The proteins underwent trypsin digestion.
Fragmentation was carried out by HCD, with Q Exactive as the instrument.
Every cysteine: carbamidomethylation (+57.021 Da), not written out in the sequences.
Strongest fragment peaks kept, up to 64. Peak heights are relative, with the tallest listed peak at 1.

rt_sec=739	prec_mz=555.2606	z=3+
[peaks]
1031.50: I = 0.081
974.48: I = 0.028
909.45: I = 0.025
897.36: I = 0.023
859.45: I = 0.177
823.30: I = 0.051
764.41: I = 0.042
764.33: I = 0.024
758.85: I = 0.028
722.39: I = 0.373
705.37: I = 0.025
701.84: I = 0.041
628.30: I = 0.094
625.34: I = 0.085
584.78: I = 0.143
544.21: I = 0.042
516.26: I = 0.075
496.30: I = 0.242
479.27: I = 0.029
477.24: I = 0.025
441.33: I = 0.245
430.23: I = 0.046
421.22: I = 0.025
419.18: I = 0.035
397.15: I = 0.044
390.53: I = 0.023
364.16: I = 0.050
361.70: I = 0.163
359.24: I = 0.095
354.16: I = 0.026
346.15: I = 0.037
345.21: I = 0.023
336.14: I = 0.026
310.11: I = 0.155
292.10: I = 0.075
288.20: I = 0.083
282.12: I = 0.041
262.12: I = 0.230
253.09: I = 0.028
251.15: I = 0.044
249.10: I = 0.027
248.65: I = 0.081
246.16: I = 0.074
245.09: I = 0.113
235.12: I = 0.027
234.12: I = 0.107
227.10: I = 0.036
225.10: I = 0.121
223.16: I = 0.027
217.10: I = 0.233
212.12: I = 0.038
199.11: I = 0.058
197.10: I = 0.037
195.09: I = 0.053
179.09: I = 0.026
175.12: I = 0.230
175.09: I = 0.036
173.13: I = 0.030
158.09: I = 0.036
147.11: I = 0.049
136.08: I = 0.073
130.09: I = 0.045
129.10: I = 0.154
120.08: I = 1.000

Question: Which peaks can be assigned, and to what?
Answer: 175.12 = y1, 246.16 = y2, 359.24 = y3, 496.30 = y4, 248.65 = y4++, 625.34 = y5, 722.39 = y6, 361.70 = y6++, 859.45 = y7, 430.23 = y7++, 974.48 = y8, 1031.50 = y9, 516.26 = y9++, 584.78 = y10++, 628.30 = y11++, 701.84 = y12++, 758.85 = y13++, 262.12 = b2, 158.09 = y1-NH3, 479.27 = y4-NH3, 705.37 = y6-NH3, 421.22 = y7-H2O++, 245.09 = b2-NH3, 234.12 = a2, 195.09 = int(HG), 197.10 = int(SH-CO), 199.11 = int(PE-CO), 223.16 = int(HL-CO), 225.10 = int(SH), 227.10 = int(PE), 235.12 = int(HP), 251.15 = int(HL), 253.09 = int(DH), 282.12 = int(SHG), 310.11 = int(HGD), 346.15 = int(HPE-H2O), 364.16 = int(HPE), 397.15 = int(SHGD), 477.24 = int(PEHL), 120.08 = imm(F)

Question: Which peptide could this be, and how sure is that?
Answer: FNFSHGDHPEHLAR
Assignment confidence: 0.90

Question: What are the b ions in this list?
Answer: b2.

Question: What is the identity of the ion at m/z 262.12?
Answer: For m/z 262.12, the assignment is b2: the first 2 residues (FN), charge 1+.

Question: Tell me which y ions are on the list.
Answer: y1, y2, y3, y4, y5, y6, y7, y8, y9, y10, y11, y12 and y13.